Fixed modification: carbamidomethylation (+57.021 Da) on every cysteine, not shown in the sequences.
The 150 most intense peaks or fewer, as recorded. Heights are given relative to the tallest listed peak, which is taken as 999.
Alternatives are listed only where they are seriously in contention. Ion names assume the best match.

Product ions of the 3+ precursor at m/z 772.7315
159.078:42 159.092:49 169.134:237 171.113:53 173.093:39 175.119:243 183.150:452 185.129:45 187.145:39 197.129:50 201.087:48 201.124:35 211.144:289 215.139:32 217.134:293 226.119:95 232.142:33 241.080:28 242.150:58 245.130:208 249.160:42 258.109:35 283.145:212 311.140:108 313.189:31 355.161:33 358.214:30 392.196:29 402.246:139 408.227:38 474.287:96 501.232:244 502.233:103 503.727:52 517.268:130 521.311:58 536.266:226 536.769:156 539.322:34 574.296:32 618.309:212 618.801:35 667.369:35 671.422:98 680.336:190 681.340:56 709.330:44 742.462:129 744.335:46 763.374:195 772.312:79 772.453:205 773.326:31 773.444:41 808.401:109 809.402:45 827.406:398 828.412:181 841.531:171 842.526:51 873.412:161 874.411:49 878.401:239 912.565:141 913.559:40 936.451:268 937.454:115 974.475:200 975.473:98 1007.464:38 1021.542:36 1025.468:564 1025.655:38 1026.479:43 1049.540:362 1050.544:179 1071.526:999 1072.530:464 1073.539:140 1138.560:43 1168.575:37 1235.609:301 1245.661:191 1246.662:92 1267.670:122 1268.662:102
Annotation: y8 (1071.526), y8 13C (1072.530), y6 (827.406), b11 (1049.540), b10 (936.451), y1 (175.119), y8++ (536.266), y7 (974.475), b13 (1245.661), y5 (680.336), y6 13C (828.412), b11 13C (1050.544), y8++ 13C (536.769), y8 13C2 (1073.539), y3 (402.246), y4 (517.268), b10 13C (937.454), b9 (808.401), y7 13C (975.473), b13 13C (1246.662), int. AGI (242.150), y5 13C (681.340), b9 13C (809.402), b8 (709.330), b2 (159.078), a11 (1021.542), int. PFF (392.196)
Ranking:
1. TGDGAGIHVQIPVPFFYDQVR, probability 0.99
Mass error: +1.2 ppm
Matched intensity: 45%
Bond coverage: 12 of 20
Residues the ladder does not order: T1-G2, D3-H8, P12-V13, Q19-V20

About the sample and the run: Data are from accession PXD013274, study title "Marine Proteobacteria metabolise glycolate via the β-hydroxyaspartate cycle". Species: Paracoccus denitrificans PD1222. The digestion used trypsin. Run on Q Exactive.